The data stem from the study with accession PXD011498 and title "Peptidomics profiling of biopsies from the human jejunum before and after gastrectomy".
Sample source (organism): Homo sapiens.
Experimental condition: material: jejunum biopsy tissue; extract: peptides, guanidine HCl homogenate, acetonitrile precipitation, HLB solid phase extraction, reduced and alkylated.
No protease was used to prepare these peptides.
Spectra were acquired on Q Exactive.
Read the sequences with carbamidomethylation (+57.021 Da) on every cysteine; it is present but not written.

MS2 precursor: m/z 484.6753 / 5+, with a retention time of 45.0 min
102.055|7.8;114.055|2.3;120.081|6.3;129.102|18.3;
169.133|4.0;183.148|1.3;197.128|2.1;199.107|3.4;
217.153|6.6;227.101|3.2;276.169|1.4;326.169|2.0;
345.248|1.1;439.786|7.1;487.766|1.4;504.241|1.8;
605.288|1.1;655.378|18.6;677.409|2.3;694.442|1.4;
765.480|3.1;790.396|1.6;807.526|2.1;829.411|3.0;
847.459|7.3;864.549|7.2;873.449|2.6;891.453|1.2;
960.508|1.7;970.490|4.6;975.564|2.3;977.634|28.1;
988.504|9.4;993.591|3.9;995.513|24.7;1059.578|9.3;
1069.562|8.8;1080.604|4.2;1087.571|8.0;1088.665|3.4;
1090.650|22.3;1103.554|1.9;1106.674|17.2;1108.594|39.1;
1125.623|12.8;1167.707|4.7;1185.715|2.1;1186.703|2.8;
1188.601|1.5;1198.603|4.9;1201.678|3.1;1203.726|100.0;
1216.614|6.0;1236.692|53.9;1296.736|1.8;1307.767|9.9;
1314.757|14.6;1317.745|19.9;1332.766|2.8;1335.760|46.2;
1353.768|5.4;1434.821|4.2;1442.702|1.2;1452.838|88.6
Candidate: [+42.0106]-AFKDTGKTPVEPEVAIHRIRI
Match confidence: 99%
Modified residues: acetylation on the N-terminus | Formula: C109H179N31O31 | Theoretical neutral mass: 2418.3383 Da | Error: +0.7 ppm | Explained intensity: 37% | Bond coverage: 12 of 20 | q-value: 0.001 | Protein match: Small ribosomal subunit protein uS10 (RPS20, P60866) | Location: 2-22 | Taxon: Homo sapiens | Stretches of unproven order: F2-D4, G6-T8, H17-I21
Ions assigned:
102.055|7.8 "imm(E)";114.055|2.3 "b1";120.081|6.3 "imm(F)";129.102|18.3 "unassigned";
169.133|4.0 "unassigned";183.148|1.3 "unassigned";197.128|2.1 "unassigned";199.107|3.4 "unassigned";
217.153|6.6 "unassigned";227.101|3.2 "unassigned";276.169|1.4 "unassigned";326.169|2.0 "internal PVE";
345.248|1.1 "unassigned";439.786|7.1 "y7(2+)";487.766|1.4 "unassigned";504.241|1.8 "b4";
605.288|1.1 "b5";655.378|18.6 "unassigned";677.409|2.3 "unassigned";694.442|1.4 "y5";
765.480|3.1 "unassigned";790.396|1.6 "unassigned";807.526|2.1 "y6";829.411|3.0 "unassigned";
847.459|7.3 "unassigned";864.549|7.2 "unassigned";873.449|2.6 "b8-H2O";891.453|1.2 "b8";
960.508|1.7 "a9";970.490|4.6 "b9-H2O";975.564|2.3 "unassigned";977.634|28.1 "y8";
988.504|9.4 "b9";993.591|3.9 "unassigned";995.513|24.7 "unassigned";1059.578|9.3 "a10";
1069.562|8.8 "b10-H2O";1080.604|4.2 "unassigned";1087.571|8.0 "b10";1088.665|3.4 "y9-H2O";
1090.650|22.3 "unassigned";1103.554|1.9 "unassigned";1106.674|17.2 "y9";1108.594|39.1 "unassigned";
1125.623|12.8 "unassigned";1167.707|4.7 "unassigned";1185.715|2.1 "y10-H2O";1186.703|2.8 "y10-NH3";
1188.601|1.5 "unassigned";1198.603|4.9 "b11-H2O";1201.678|3.1 "unassigned";1203.726|100.0 "y10";
1216.614|6.0 "b11";1236.692|53.9 "unassigned";1296.736|1.8 "unassigned";1307.767|9.9 "unassigned";
1314.757|14.6 "y11-H2O";1317.745|19.9 "unassigned";1332.766|2.8 "y11";1335.760|46.2 "unassigned";
1353.768|5.4 "unassigned";1434.821|4.2 "unassigned";1442.702|1.2 "b13";1452.838|88.6 "unassigned"